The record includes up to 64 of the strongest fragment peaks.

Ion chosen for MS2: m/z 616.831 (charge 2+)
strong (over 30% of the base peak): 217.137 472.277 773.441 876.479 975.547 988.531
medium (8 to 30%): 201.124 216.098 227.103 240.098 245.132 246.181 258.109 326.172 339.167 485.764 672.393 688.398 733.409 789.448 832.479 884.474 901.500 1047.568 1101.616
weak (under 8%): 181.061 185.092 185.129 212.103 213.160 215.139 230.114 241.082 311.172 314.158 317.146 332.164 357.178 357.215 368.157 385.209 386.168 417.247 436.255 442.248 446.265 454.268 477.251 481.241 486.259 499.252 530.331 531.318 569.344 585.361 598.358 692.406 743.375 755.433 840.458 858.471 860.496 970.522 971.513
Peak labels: 201.124 internal LS | 212.103 internal QT-H2O | 216.098 internal SQ | 217.137 a2 | 227.103 internal PE | 230.114 internal QT | 245.132 b2 | 246.181 y2 | 317.146 internal SQT | 326.172 internal PEV | 332.164 b3 | 357.215 y3-H2O | 442.248 y8-H2O^2 | 454.268 y4-H2O | 472.277 y4 | 485.764 y9-H2O^2 | 486.259 y9-NH3^2 | 585.361 y5 | 672.393 y6 | 743.375 b7-H2O | 755.433 y7-H2O | 773.441 y7 | 884.474 y8-NH3 | 901.500 y8 | 970.522 y9-H2O | 971.513 y9-NH3 | 988.531 y9 | 1101.616 y10
Proposed peptide: MLSQTSIPEVK
Reliability: 99%
Close rivals: none in contention
Modified residues: none | Elemental formula: C53H93N13O18S | Bonds covered: 8 of 10 | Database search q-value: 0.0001 | From protein: Protein BCH1 (BCH1, Q05029)

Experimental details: Sample source (organism): Saccharomyces cerevisiae. The sample: material: affinity pull-down eluate. For digestion, trypsin was used. The instrument used was Orbitrap Fusion Lumos. Where isotope peaks gave a fragment's charge, it was converted to its singly charged m/z.